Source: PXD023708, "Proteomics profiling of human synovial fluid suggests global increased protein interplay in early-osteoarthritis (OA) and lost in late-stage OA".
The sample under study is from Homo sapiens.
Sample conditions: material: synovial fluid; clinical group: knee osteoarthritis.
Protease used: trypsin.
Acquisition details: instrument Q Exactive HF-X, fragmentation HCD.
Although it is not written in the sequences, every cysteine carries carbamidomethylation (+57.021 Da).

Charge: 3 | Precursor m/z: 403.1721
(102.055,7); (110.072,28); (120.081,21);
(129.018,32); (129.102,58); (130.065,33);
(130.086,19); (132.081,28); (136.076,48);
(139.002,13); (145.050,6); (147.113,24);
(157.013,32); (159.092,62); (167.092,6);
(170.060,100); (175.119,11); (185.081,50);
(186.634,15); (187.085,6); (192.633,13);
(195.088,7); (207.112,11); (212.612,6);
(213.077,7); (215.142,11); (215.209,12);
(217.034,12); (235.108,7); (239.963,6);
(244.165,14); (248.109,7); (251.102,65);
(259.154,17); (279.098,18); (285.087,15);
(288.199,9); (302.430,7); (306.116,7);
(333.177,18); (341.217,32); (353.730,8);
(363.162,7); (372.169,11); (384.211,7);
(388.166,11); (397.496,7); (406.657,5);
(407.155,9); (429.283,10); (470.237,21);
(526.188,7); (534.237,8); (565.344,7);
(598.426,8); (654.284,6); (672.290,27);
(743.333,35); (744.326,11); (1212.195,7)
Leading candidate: WDYASDHGEK - high
Modified residues: none
Elemental formula: C53H70N14O19
Theoretical neutral mass: 1206.4942 Da
Mass error: +0.3 ppm
Cleavages seen: 5 of 9
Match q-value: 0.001
Taxon: Homo sapiens
Precursor neutral mass: 1206.494 Da
Cleavage: one end was not made by the enzyme
Matched peaks: [(147.113, "y1 +K"), (333.177, "y3 +GE"), (167.092, "y3^2+"), (470.237, "y4 +H"), (672.290, "y6 +SD"), (743.333, "y7 +A"), (372.169, "y7^2+"), (129.102, "y1-H2O"), (130.086, "y1-NH3"), (654.284, "y6-H2O"), (363.162, "y7-H2O^2+"), (397.496, "p-NH3^3+"), (102.055, "E immonium"), (110.072, "H immonium"), (136.076, "Y immonium"), (159.092, "W immonium")]